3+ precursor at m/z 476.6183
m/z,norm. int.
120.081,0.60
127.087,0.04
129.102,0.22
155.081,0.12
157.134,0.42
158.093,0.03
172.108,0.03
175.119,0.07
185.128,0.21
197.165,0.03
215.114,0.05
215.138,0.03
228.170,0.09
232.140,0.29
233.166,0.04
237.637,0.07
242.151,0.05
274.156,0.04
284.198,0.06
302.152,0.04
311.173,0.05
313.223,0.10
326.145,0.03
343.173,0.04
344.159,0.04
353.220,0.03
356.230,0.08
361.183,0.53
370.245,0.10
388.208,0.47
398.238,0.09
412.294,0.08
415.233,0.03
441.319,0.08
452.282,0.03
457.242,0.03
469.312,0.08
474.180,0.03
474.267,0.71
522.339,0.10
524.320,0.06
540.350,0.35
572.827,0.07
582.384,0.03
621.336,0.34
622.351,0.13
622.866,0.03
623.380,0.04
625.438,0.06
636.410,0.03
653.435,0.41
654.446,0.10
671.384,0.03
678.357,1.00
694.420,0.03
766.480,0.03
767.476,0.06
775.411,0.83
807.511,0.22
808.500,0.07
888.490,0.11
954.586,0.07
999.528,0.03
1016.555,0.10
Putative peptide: ALVKQLPGFLEGR
Probability correct: 99%
PTMs: none
Molecular formula: C66H110N18O17
Calculated monoisotopic mass: 1426.8296 Da
Mass error: +2.4 ppm
Backbone bonds with an ion: 11 of 12
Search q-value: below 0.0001
Source protein: Tetratricopeptide repeat protein (Amuc_1443, B2UKZ2)
Residues: 39-51
Observed mass: 1426.833 Da
What each peak is: 120.081: imm(F); 127.087: internal PG-28; 155.081: internal PG; 157.134: a2; 158.093: y1-17; 175.119: y1; 185.128: b2; 215.114: y2-17; 228.170: internal VK; 232.140: y2; 237.637: y4^2+; 242.151: internal QL; 284.198: b3; 302.152: internal PGF; 311.173: y5^2+; 343.173: y3-18; 344.159: y3-17; 356.230: internal VKQ; 361.183: y3; 370.245: internal KQL; 388.208: y7^2+; 412.294: b4; 415.233: internal LPGF; 457.242: y4-17; 469.312: internal LVKQ; 474.267: y4; 522.339: b5-18; 540.350: b5; 572.827: y10^2+; 621.336: y5; 625.438: a6; 636.410: b6-17; 653.435: b6; 678.357: y6; 775.411: y7; 807.511: b8; 888.490: y8; 954.586: b9; 999.528: y9-17; 1016.555: y9

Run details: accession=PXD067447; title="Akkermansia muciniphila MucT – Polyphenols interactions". organism=Akkermansia muciniphila ATCC BAA-835. The sample: strain: MucT (ATCC BAA-835); material: cells; medium: basal medium; treatment: vehicle control; time: 12 h. Protein cleavage by trypsin. Measured on Orbitrap Exploris 480 (HCD).